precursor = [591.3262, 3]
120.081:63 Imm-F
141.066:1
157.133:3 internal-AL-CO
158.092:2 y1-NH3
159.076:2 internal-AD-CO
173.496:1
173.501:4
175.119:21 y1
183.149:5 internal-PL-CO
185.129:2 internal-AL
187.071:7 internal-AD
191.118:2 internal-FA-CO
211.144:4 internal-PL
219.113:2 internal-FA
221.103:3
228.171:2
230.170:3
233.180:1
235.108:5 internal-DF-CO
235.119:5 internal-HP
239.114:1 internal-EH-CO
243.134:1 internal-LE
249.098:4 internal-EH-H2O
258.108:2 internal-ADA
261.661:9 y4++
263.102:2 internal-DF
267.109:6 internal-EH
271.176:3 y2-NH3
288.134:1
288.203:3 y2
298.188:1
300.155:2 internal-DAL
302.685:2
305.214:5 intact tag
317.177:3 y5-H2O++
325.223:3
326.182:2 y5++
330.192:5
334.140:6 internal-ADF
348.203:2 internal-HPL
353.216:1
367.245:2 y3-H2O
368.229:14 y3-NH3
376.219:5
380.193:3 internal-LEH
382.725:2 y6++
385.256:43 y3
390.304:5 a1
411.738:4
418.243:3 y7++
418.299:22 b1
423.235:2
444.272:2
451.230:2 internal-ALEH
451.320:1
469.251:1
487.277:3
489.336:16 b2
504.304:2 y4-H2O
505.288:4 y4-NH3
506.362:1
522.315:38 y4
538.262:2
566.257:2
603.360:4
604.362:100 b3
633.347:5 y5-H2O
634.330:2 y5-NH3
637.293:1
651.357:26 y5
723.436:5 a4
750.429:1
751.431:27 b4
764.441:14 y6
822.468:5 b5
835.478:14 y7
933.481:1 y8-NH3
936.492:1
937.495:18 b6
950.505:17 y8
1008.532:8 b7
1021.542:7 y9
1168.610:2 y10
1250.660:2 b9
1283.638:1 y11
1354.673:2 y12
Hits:
  (+304.21)-LADFADALEHPLR	99%
Elemental formula: C74[13C]7H127N19[15N]2O23
Error: -1.2 ppm
Intensity explained: 91%
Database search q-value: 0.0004

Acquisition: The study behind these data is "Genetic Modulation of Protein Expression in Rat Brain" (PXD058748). Source species: Rattus norvegicus. Experimental condition: material: whole brain. For digestion, trypsin was used. MS instrument: Orbitrap Fusion | fragmentation: HCD.